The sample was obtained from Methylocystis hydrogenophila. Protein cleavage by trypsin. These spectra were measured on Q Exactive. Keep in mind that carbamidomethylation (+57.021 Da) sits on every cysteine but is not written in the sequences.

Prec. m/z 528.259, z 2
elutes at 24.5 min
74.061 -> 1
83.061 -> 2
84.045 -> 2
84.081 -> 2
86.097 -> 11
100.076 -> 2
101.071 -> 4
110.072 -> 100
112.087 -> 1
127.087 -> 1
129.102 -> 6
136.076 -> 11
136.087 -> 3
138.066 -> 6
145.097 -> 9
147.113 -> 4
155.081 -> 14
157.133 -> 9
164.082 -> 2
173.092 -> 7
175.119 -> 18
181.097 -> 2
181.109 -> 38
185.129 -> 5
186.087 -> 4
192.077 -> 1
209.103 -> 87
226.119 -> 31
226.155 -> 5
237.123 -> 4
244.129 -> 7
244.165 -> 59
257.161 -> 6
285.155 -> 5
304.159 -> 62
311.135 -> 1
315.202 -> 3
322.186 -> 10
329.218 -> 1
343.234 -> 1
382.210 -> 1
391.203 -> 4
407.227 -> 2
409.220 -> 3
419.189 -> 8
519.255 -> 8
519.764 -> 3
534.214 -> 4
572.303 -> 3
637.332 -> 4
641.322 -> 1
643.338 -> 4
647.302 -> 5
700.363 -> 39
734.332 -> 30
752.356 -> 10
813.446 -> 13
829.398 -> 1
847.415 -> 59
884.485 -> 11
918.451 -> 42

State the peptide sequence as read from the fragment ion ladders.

Precursor record: m/z 528.259 | charge 2+ | neutral mass 1054.503 Da.

From the C-terminus, the y series, with water plus one proton (19.018) as its origin:
y1 175.119: +156.101 = R
y2 304.159: +129.040 = E
y3 419.189: +115.030 = D
y4 534.214: +115.025 = D
y5 647.302: +113.088 = L/I
y6 734.332: +87.030 = S
y7 847.415: +113.083 = L/I
y8 918.451: +71.036 = A
Remaining mass between the last y ion and MH+: 137.06 = H

b ladder, starting at 1.007 for a proton, read from the N-terminus:
b2 209.103: +208.096 = maybe A + H; order not shown
b3 322.186: +113.083 = L/I
b4 409.220: +87.034 = S
b6 637.332: +228.112 = maybe D + L/I, or E + V, or M + P; order not shown
b7 752.356: +115.024 = D
From: last b ion; to: whole peptide (MH+ - H2O); difference: 285.14 = maybe E + R, or V + W; order not shown

With a calculated mass of 1054.504 Da, HALSLDDER is the matched peptide. The masses do not tell L from I, so that choice is not read from the ladders.

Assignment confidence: confident
What each peak is:
m/z 110.07: imm. H
m/z 209.10: b2
m/z 304.16: y2
m/z 847.42: y7
m/z 918.45: y8
m/z 181.11: a2
m/z 734.33: y6
m/z 175.12: y1
m/z 86.10: imm. L/I
m/z 752.36: b7
m/z 322.19: b3
m/z 157.13: int AL-CO
m/z 419.19: y3
m/z 519.26: parent-H2O++
m/z 647.30: y5
m/z 185.13: int AL
m/z 637.33: b6
m/z 534.21: y4
m/z 409.22: b4
m/z 84.05: imm. E-H2O
m/z 112.09: imm. R-NH3
m/z 829.40: y7-H2O